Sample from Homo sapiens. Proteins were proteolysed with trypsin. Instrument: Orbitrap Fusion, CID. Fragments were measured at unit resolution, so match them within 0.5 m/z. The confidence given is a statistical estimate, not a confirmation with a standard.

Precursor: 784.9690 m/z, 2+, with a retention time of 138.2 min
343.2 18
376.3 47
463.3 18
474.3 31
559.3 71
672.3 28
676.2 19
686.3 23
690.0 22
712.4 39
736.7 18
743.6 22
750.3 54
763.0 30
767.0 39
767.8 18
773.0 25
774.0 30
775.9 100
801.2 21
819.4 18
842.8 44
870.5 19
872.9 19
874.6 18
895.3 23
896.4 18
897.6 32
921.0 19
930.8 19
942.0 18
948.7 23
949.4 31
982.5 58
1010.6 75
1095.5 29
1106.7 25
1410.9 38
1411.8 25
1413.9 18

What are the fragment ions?
mz,ion
376.3,y1
463.3,y2
559.3,b3
672.3,b4
750.3,y5
775.9,parent-H2O(2+)
819.4,b5
897.6,y6
1010.6,y7
1106.7,b8

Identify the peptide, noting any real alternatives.
[+229.1629]-TIDIFSLSSK[+229.1629] 0.99

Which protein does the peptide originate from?
Zinc finger MYM-type protein 1 (ZMYM1, Q5SVZ6), residues 883 to 892.

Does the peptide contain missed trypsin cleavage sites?
Zero missed sites.